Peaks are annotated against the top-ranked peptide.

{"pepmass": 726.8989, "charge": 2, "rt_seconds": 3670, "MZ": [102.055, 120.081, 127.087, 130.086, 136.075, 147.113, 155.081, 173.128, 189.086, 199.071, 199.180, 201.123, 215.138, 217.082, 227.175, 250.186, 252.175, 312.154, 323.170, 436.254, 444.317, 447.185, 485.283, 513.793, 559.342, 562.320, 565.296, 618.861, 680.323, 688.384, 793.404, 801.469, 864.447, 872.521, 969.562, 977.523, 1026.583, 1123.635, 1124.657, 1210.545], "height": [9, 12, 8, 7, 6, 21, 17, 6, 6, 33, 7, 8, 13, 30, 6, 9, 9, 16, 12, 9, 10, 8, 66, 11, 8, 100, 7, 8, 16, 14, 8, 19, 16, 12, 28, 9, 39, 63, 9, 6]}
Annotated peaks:
a1: 102.055
internal PG-CO: 127.087
y1-NH3: 130.086
y1: 147.113
internal PG: 155.081
internal SL-CO: 173.128
a2: 189.086
b2-H2O: 199.071
internal SL: 201.123
b2: 217.082
b3-H2O: 312.154
internal PGPA: 323.170
internal PGPAL: 436.254
y4: 444.317
y9 2+: 485.283
y10 2+: 513.793
y5: 559.342
y11 2+: 562.320
internal PGPALE: 565.296
y12 2+: 618.861
y6: 688.384
y7: 801.469
y9: 969.562
y10: 1026.583
y11: 1123.635
Suggested sequence: ESLPGPALEDIAIK - secure
Modifications: none
Elemental formula: C65H109N15O22
Error: -2.7 ppm
Explained intensity: 79%
Protein match: Microtubule-associated protein 1A (MAP1A, P78559)
Residues: 1328-1341
Observed mass: 1451.783 Da
Stretches of unproven order: E1-S2, P6-A7, I11-I13

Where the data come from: Sample: Homo sapiens. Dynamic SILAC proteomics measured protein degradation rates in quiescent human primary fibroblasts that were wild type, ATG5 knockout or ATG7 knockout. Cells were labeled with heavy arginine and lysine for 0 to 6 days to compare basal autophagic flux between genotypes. Experimental condition: strain: HCA2-hTert; material: primary fibroblasts; genotype: ATG7 knockout; treatment: heavy SILAC labeling (13C6 Arg, 13C6 Lys); time: 4 days of labeling; medium: SILAC MEM with 15% dialyzed FBS; setting: confluent quiescent culture. Fragmentation method: HCD.